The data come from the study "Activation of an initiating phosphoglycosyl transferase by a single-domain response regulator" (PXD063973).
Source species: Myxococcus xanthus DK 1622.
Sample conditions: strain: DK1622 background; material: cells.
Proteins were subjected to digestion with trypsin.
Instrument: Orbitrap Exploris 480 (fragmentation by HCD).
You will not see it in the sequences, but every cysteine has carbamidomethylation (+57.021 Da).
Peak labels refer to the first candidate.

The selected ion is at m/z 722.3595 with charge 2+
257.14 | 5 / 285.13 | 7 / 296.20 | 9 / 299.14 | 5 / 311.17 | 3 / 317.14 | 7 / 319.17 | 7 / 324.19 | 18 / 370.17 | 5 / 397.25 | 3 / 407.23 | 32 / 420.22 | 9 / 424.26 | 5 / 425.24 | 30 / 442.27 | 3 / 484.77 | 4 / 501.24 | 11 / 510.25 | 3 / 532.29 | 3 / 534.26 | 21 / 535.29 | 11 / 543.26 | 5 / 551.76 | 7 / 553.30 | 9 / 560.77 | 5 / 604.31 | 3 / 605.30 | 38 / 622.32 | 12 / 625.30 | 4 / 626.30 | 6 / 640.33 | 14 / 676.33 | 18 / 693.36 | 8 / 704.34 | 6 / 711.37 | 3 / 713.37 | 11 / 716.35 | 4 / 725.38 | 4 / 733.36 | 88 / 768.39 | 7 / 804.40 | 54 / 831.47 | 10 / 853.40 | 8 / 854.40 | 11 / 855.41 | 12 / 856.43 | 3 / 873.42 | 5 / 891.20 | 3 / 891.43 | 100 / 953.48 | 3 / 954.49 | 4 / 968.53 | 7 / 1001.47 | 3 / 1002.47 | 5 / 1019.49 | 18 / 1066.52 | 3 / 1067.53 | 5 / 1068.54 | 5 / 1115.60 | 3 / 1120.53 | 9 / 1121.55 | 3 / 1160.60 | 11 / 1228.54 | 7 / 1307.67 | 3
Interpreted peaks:
mz,ion
319.17,y3 +SGR
420.22,y4 +T
534.26,y5 +N
605.30,y6 +A
676.33,y7 +A
733.36,y8 +G
804.40,y9 +A
891.43,y10 +S
1019.49,y11 +Q
510.25,y11++
1120.53,y12 +T
560.77,y12++
324.19,b3 +[Gln->pyro-Glu]-QLV
425.24,b4 +T
553.30,b5 +Q
640.33,b6 +S
711.37,b7 +A
768.39,b8 +G
873.42,y10-H2O
1001.47,y11-H2O
501.24,y11-H2O++
551.76,y12-H2O++
407.23,b4-H2O
535.29,b5-H2O
622.32,b6-H2O
693.36,b7-H2O
296.20,a3
397.25,a4
299.14,internal TQS-H2O
317.14,internal TQS
Leading candidate: [Gln->pyro-Glu]-QLVTQSAGAANTSGR
Certainty: 0.99
Modifications: cyclisation to pyroglutamate on the N-terminus
Precursor error: -4.8 ppm
Share of listed intensity explained: 76%
Bonds covered: 10 of 14
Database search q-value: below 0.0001
Source protein: Lipoprotein (MXAN_0662, Q1DEJ3)
Protein positions: 114-128
Taxon: Myxococcus xanthus